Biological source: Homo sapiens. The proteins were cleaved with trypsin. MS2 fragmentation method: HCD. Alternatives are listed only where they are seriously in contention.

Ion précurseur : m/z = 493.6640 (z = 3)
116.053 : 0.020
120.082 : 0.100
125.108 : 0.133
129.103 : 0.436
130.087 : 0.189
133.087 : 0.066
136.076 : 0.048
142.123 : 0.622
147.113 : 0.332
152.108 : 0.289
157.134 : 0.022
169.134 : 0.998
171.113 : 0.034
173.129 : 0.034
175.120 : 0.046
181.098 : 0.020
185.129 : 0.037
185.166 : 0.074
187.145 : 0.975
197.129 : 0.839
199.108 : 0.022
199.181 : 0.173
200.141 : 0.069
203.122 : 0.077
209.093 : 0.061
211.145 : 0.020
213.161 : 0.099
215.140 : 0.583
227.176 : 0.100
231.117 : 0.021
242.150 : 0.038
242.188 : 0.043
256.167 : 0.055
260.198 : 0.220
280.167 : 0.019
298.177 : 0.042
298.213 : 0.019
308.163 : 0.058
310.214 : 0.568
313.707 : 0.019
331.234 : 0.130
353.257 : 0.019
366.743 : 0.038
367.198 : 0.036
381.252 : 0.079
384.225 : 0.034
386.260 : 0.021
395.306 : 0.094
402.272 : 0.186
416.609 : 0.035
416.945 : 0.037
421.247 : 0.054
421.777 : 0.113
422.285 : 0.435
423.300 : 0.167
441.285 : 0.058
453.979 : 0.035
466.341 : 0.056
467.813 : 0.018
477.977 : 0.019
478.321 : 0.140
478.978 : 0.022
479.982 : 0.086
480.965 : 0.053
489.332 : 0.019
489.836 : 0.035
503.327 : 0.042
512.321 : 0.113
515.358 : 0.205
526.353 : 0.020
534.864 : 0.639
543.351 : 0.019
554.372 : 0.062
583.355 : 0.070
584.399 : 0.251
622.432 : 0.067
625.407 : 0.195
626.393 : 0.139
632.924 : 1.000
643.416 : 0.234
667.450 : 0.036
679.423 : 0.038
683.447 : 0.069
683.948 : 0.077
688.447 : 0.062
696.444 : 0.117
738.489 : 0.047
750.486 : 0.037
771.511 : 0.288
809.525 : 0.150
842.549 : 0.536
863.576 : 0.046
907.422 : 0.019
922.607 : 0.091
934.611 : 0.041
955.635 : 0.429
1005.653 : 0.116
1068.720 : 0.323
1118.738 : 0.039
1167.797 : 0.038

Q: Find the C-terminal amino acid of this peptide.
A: Lysine, i.e. K.

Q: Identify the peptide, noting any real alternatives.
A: LTPVLLAKQLAALK, 99%

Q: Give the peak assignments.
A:
632.924	y12(2+)
187.145	a2
197.129	b2-H2O
534.864	y10(2+)
215.140	b2
310.214	int. PVL
842.549	y8
129.103	y1-H2O
422.285	y12(3+)
955.635	y9
147.113	y1
1068.720	y10
771.511	y7
584.399	y11(2+)
643.416	y6
260.198	y2
515.358	y5
130.087	y1-NH3
402.272	y4
199.181	int. LL-CO
423.300	int. PVLL
478.321	y9(2+)
626.393	y6-NH3
331.234	y3
421.777	y8(2+)
227.176	int. LL
213.161	int. VL
683.948	y13(2+) 13C
185.166	int. VL-CO
683.447	y13(2+)
200.141	int. AK
622.432	int. PVLLAK
441.285	int. LAKQ
256.167	int. LAA
242.188	y2-H2O
298.177	int. TPV
1167.797	y11
242.150	int. QL
185.129	int. LA
384.225	int. QLAA
171.113	int. TP-CO
199.108	int. TP
157.134	int. LA-CO
386.260	y7(2+)
181.098	int. TP-H2O
526.353	y10-NH3(2+)
280.167	int. TPV-H2O
298.213	int. LLA